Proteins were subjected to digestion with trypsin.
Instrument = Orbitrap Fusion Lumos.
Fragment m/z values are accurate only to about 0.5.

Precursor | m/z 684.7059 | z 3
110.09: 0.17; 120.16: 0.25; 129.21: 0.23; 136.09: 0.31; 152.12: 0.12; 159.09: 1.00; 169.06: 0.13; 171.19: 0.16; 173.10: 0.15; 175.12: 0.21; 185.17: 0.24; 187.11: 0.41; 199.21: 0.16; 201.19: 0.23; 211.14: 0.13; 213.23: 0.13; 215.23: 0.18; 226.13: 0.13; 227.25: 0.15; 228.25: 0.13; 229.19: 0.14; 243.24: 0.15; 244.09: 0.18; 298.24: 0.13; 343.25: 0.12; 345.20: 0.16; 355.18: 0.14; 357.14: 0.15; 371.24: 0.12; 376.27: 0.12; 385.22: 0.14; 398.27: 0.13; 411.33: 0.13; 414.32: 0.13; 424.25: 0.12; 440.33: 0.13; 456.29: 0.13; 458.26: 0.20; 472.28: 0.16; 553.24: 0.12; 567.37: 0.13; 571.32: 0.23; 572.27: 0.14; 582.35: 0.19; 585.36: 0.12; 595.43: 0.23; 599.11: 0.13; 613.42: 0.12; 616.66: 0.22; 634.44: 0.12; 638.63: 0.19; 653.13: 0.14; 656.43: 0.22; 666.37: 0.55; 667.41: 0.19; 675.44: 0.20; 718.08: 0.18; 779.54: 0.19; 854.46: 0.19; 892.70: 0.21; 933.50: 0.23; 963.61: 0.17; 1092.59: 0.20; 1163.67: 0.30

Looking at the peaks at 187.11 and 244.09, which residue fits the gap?
The observed gap, 56.98, agrees with the residue mass of glycine (G), 57.02.

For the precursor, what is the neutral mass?
2051.096 Da, from (m/z − 1.00728) × 3.

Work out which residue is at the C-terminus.
It is arginine (R).

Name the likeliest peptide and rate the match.
SVGTGSESAIAEALLAHLGLR
ID confidence: 99%

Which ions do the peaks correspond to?
y1 175.12; y4 458.26; y5 595.43; y5++ 298.24; y6 666.37; y7 779.54; y8 892.70; y9 963.61; y10 1092.59; y11 1163.67; y11++ 582.35; y14++ 718.08; y19++ 933.50; b2 187.11; b3 244.09; y4-H2O 440.33; b2-H2O 169.06; b3-H2O 226.13; a2 159.09; y3++ or b4++ 173.10; y3 or b4 345.20; b18++ or y17++ 854.46; immonium H 110.09; y6 isotope 667.41

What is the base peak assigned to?
m/z 159.09 represents a2, namely the first 2 residues (SV), charge 1+, minus CO.

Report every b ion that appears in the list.
b2 and b3.